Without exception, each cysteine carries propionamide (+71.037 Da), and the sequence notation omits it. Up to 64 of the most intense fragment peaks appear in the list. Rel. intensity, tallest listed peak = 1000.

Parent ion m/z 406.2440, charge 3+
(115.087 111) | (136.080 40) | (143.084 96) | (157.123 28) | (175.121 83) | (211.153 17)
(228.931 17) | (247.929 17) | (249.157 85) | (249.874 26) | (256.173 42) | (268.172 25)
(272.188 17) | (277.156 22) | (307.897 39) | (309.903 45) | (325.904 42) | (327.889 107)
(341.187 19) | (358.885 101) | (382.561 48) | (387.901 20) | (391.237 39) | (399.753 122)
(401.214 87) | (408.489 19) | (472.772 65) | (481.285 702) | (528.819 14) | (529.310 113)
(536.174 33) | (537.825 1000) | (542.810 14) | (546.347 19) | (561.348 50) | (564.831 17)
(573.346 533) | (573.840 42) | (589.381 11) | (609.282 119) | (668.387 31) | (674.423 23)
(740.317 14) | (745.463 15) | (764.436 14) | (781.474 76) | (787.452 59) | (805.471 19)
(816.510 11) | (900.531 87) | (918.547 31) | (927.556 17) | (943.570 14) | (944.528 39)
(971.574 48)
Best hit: AAIYLRKPER 99%
Precursor mass error: +1.1 ppm
Bond coverage: 7 of 9
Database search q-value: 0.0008
Measured neutral mass: 1215.710 Da
Order taken from the database: L5-R6, P8-E9
Explained peaks:
- a2, 115.087
- b2, 143.084
- y1, 175.121
- internal IY, 277.156
- y8+++, 358.885
- y6-NH3++, 391.237
- y6++, 399.753
- y3, 401.214
- y7-NH3++, 472.772
- y7++, 481.285
- y8-H2O++, 528.819
- y4, 529.310
- y8++, 537.825
- y9-NH3++, 564.831
- y9++, 573.346
- y5-NH3, 668.387
- y6-NH3, 781.474
- b7, 816.510
- y7-NH3, 944.528

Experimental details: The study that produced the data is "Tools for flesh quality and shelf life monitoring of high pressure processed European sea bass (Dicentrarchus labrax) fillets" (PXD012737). Source organism: Dicentrarchus labrax. Conditions of this sample: run type: pooled QC. Protease used: trypsin. The mass spectrometer used for acquisition was TripleTOF 5600.